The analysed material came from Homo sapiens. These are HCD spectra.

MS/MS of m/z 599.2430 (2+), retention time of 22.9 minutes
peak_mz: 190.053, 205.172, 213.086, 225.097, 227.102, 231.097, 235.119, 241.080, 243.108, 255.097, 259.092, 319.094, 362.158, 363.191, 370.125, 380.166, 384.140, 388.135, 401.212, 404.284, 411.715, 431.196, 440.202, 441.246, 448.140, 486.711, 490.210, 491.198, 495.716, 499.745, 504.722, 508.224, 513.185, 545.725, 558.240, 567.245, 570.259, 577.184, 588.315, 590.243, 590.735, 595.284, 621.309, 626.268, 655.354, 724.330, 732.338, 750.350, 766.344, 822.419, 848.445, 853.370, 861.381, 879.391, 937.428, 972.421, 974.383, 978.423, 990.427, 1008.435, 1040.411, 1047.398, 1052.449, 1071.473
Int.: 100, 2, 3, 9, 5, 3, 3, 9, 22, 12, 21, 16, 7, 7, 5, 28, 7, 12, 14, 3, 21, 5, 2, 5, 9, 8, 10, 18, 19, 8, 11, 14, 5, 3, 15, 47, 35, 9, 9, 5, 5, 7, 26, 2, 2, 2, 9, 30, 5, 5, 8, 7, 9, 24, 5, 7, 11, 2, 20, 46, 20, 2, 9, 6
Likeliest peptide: (+42.01)-M(+15.99)EEELQHSH
Match confidence: confident
Alternatives: -
Precursor error: -4.5 ppm
Share of listed intensity explained: 70%
Species: Homo sapiens
Measured neutral mass: 1196.471 Da
Fragment matches: b1+ = 190.053 | y2-H2O+ = 225.097 | internal-EE-CO = 231.097 | internal-EE-H2O = 241.080 | y2+ = 243.108 | b2-CH4SO+ = 255.097 | internal-EE = 259.092 | b2+ = 319.094 | y3-H2O+ = 362.158 | internal-EEE-H2O = 370.125 | y3+ = 380.166 | b3-CH4SO+ = 384.140 | internal-EEE = 388.135 | y7-H2O++ = 431.196 | y7++ = 440.202 | b3+ = 448.140 | y4-H2O+ = 490.210 | y4-NH3+ = 491.198 | y8-H2O++ = 495.716 | y8++ = 504.722 | y4+ = 508.224 | parent-CH4SO++ = 567.245 | b4+ = 577.184 | parent-H2O++ = 590.243 | parent-NH3++ = 590.735 | y5+ = 621.309 | b5-CH4SO+ = 626.268 | y6-H2O+ = 732.338 | y6+ = 750.350 | y7-H2O+ = 861.381 | y7+ = 879.391 | y8-H2O+ = 990.427 | y8+ = 1008.435